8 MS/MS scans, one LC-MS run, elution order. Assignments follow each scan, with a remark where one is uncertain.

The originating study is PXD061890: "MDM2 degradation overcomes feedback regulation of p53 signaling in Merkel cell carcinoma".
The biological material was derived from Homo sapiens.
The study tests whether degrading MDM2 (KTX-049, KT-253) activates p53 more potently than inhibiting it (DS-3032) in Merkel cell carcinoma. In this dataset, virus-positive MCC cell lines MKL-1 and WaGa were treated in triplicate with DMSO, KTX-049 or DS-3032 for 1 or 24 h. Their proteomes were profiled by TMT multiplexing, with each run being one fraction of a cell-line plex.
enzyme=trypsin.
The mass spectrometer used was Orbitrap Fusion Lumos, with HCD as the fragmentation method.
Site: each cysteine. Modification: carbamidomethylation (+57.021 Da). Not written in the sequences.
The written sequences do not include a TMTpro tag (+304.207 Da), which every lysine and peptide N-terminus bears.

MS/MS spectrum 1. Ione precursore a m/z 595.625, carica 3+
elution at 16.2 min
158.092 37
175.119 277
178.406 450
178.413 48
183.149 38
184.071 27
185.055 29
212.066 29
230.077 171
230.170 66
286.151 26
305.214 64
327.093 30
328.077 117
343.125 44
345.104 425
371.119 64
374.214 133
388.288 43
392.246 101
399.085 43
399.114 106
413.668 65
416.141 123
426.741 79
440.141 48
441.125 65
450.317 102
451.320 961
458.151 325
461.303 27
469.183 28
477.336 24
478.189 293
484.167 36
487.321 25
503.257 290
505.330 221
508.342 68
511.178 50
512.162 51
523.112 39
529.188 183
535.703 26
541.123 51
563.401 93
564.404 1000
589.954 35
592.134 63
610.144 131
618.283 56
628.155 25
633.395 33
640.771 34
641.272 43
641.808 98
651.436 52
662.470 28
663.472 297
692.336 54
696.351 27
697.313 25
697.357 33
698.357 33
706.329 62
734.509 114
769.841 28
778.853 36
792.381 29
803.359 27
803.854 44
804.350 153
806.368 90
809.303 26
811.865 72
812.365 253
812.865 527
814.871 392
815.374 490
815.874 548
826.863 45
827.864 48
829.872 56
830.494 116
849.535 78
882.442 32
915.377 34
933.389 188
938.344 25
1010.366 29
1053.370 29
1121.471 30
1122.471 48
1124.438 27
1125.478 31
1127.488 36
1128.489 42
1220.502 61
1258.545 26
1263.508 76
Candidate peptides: {"SIPLDEGEDEAQR plus a sodium ion in place of a proton (+21.982 Da), site not determined": "90%"}
Protein match: Cytoplasmic dynein 1 heavy chain 1 (DYNC1H1, Q14204) | Species: Homo sapiens
Peak labels: 158.092 -> y1-NH3; 175.119 -> y1; 286.151 -> y2-NH3; 305.214 -> whole tag; 374.214 -> y3; 392.246 -> b1; 469.183 -> y8-H2O++; 477.336 -> a2; 478.189 -> y8++; 487.321 -> b2-H2O; 503.257 -> y4; 505.330 -> b2; 535.703 -> y9++; 589.954 -> precursor-NH3+++; 618.283 -> y5; 640.771 -> y11++; 641.272 -> y11++ iso1; 697.313 -> y12++; 804.350 -> y7; 830.494 -> b5; 938.344 -> y8-NH3; 1053.370 -> y9-NH3; 1263.508 -> y11-NH3

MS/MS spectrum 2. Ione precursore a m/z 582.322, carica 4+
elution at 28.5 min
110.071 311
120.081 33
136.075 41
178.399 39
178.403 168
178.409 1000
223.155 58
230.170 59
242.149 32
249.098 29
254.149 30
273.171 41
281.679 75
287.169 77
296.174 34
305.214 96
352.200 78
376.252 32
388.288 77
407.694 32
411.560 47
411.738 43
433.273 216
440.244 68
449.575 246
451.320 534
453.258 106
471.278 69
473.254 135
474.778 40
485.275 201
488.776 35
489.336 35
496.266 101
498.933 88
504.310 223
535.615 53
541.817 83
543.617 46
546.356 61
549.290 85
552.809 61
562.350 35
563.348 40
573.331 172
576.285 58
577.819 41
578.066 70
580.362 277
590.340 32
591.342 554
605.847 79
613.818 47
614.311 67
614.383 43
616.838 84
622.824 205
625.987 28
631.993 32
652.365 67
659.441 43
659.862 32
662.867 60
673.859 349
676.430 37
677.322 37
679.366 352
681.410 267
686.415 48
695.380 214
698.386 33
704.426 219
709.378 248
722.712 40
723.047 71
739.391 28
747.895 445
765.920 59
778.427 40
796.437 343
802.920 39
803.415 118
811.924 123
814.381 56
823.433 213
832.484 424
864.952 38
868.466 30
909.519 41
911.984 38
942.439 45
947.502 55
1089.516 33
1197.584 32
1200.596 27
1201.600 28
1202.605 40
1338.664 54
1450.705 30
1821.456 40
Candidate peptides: no reliable match

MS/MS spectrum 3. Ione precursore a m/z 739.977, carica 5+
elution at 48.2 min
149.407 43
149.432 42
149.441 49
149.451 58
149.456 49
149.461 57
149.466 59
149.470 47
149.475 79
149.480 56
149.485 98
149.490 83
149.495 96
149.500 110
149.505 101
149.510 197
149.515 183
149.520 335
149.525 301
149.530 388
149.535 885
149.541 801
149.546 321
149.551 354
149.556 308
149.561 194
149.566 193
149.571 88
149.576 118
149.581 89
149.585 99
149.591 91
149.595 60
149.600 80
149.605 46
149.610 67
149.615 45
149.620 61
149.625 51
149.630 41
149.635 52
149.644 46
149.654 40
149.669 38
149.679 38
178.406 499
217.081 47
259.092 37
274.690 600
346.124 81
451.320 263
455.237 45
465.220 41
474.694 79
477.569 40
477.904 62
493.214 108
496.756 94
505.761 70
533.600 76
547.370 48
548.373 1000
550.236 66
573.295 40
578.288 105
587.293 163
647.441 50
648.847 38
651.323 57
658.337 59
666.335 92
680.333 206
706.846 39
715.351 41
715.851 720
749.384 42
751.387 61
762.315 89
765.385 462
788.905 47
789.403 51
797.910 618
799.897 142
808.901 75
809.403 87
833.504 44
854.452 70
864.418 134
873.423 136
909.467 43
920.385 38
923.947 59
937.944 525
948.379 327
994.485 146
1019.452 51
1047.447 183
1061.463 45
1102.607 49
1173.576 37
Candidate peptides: {"LGHCHTYWAVSEELLPNSGHGPDGEVPK as its M+1 isotope": "99%"}
PTMs: only the fixed ones | Calculated monoisotopic mass: 3693.8495 Da | Bonds covered: 18 of 27 | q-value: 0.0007 | Protein match: Interferon regulatory factor 3 (IRF3, Q14653) | Species: Homo sapiens
Peak labels: 217.081 -> int. SE; 259.092 -> int. EE; 274.690 -> y2++; 346.124 -> int. SEE; 451.320 -> y1; 455.237 -> b5++; 477.569 -> b9+++; 477.904 -> b9+++ iso1; 493.214 -> int. PNSGH; 496.756 -> b6-H2O++; 505.761 -> b6++; 548.373 -> y2; 550.236 -> int. PNSGHG; 578.288 -> b7-H2O++; 587.293 -> b7++; 647.441 -> y3; 648.847 -> y10++; 680.333 -> b8++; 706.846 -> b9-H2O++; 715.851 -> b9++; 749.384 -> y12++; 765.385 -> b10++; 788.905 -> y13-H2O++; 789.403 -> y13-NH3++; 797.910 -> y13++; 799.897 -> b11-H2O++; 808.901 -> b11++; 809.403 -> b11++ iso1; 833.504 -> y5; 854.452 -> y14++; 864.418 -> b12-H2O++; 873.423 -> b12++; 909.467 -> b5; 937.944 -> b13++; 994.485 -> b14++; 1102.607 -> y8; 1173.576 -> b7

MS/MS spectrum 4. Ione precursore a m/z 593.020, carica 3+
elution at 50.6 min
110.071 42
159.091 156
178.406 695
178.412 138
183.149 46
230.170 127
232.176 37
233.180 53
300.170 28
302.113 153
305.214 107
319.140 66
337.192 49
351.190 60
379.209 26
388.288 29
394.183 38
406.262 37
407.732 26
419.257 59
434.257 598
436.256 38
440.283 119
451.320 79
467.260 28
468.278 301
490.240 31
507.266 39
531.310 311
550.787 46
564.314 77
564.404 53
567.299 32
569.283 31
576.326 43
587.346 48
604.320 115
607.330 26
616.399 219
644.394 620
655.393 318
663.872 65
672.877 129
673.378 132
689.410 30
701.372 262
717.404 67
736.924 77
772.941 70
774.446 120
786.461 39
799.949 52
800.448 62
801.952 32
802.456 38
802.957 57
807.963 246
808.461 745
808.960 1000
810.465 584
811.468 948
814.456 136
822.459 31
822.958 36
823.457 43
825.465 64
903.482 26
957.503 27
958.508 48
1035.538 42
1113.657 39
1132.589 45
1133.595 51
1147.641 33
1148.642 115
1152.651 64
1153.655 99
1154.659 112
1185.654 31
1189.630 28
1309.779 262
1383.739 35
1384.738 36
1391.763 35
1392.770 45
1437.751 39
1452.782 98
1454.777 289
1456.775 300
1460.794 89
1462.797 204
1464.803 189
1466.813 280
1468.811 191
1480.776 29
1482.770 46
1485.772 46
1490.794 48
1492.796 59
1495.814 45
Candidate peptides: unidentified

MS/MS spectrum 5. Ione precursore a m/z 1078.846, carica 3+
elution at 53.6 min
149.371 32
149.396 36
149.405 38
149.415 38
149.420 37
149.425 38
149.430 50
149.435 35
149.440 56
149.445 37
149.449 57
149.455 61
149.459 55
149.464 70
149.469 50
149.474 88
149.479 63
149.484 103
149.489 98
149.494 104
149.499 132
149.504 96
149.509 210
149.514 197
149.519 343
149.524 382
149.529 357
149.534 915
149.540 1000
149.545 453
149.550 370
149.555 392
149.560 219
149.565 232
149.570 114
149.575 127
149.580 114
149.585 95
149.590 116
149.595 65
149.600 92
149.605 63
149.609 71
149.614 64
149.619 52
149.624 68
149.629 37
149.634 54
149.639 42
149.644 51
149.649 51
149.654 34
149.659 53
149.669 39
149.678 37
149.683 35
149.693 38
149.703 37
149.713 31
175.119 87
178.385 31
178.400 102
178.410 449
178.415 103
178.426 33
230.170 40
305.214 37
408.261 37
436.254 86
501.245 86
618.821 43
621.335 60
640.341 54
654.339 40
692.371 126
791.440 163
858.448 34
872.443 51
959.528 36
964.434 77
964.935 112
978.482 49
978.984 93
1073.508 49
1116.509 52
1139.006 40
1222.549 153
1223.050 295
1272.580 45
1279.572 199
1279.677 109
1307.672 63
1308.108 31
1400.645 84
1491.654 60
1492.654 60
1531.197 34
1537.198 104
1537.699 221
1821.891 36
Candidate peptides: no confident match

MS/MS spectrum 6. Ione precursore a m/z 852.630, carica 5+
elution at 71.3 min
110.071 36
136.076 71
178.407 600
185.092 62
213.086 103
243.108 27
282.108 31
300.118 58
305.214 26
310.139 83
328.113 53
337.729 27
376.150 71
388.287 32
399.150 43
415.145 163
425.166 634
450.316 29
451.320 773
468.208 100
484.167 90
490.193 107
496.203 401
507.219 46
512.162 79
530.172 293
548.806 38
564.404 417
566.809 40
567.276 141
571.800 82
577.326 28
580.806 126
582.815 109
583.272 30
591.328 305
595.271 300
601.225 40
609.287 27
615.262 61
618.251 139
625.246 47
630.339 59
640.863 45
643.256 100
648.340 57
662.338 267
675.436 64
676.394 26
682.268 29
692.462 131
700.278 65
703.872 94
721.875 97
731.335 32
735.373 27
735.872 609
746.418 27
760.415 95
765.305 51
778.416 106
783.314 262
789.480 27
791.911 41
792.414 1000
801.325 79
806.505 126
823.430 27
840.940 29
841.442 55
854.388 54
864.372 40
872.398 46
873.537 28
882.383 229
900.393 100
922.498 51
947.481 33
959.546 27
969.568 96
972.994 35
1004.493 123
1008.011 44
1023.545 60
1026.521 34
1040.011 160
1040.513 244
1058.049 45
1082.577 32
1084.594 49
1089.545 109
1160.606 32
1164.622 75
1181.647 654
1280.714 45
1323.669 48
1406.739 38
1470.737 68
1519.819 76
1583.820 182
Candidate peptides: {"GTNVM[+15.9949]VTHYFLPPDDAVPSDDDLGTVPDYNQLK as its M+1 isotope": "99%"}
PTMs: oxidation on M5 | Calculated monoisotopic mass: 4257.1073 Da | Bonds covered: 21 of 32 | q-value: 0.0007 | Protein match: Host cell factor 1 (HCFC1, P51610) | Species: Homo sapiens
Peak labels: 110.071 -> imm H; 136.076 -> imm Y; 185.092 -> int. PS; 213.086 -> int. PD; 243.108 -> int. NQ; 282.108 -> int. PSD-H2O; 300.118 -> int. PSD; 305.214 -> whole tag; 310.139 -> int. PPD; 328.113 -> int. PDD; 376.150 -> int. PDY; 399.150 -> int. PDDA; 415.145 -> int. PSDD; 425.166 -> int. PPDD; 451.320 -> y1; 490.193 -> int. PDYN; 496.203 -> int. PPDDA; 530.172 -> int. PSDDD; 564.404 -> y2; 571.800 -> b8-H2O++; 577.326 -> b3; 580.806 -> b8++; 582.815 -> y7-NH3++; 591.328 -> y7++; 595.271 -> int. PPDDAV; 618.251 -> int. PDYNQ; 640.863 -> y8++; 643.256 -> int. PSDDDL; 662.338 -> b9++; 675.436 -> y3-NH3; 676.394 -> b4; 692.462 -> y3; 731.335 -> int. PDYNQL; 735.872 -> b10++; 789.480 -> y4-NH3; 792.414 -> b11++; 806.505 -> y4; 823.430 -> b5; 840.940 -> b12++; 841.442 -> b12++ iso1; 922.498 -> b6; 959.546 -> b7-CH4SO; 969.568 -> y5; 1004.493 -> b15++; 1023.545 -> b7; 1040.011 -> b16++; 1040.513 -> b16++ iso1; 1084.594 -> y6; 1089.545 -> b17++; 1160.606 -> b8; 1164.622 -> y7-NH3; 1181.647 -> y7; 1280.714 -> y8; 1323.669 -> b9; 1406.739 -> b10-CH4SO; 1470.737 -> b10; 1519.819 -> b11-CH4SO; 1583.820 -> b11

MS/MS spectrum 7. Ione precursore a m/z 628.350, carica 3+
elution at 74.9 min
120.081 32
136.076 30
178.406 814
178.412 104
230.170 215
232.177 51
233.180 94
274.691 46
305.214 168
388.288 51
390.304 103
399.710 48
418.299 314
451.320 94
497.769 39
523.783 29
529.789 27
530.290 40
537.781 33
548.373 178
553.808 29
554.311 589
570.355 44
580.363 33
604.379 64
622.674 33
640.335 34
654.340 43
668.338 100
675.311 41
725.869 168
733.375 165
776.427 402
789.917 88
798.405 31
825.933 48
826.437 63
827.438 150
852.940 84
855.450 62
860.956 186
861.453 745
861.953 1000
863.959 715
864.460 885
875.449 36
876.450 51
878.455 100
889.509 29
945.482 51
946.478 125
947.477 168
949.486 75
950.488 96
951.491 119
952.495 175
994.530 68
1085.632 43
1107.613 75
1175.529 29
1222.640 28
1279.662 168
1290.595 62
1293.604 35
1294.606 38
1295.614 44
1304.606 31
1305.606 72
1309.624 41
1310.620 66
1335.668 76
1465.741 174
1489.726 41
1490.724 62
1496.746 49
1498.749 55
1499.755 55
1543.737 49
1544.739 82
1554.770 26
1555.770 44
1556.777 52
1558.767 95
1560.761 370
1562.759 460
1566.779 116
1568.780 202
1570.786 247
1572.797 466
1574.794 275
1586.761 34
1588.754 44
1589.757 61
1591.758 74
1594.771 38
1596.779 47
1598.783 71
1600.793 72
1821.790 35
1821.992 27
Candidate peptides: no confident match

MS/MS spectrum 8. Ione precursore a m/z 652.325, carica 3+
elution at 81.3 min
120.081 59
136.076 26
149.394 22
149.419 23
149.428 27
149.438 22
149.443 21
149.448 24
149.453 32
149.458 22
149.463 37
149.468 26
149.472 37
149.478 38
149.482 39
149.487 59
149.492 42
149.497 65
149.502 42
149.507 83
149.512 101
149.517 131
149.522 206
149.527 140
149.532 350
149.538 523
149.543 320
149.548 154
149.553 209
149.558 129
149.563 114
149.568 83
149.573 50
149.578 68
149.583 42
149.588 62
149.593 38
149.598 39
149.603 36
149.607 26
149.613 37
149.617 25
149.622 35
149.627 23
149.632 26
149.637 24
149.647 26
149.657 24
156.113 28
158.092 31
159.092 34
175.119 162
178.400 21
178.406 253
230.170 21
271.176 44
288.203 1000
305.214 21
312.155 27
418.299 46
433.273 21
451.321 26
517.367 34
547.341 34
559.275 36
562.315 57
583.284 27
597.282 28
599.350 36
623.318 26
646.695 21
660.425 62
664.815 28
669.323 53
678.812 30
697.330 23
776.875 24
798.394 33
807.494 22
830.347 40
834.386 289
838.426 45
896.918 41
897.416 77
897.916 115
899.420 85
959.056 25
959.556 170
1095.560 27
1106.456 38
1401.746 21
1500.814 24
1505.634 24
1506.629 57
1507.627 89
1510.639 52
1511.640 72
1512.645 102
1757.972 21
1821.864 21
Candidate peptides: {"QEFEFWYPVDLR, carrying a sodium ion in place of a proton (+21.982 Da) at an undetermined site": "90%"}
Protein match: Leucine--tRNA ligase, cytoplasmic (LARS1, Q9P2J5) | Species: Homo sapiens
Peak labels: 120.081 -> imm F; 136.076 -> imm Y; 158.092 -> y1-NH3; 159.092 -> imm W; 175.119 -> y1; 271.176 -> y2-NH3; 288.203 -> y2; 305.214 -> whole tag; 312.155 -> int. PVD; 433.273 -> b1; 562.315 -> b2; 599.350 -> y5; 697.330 -> y10++; 1095.560 -> y8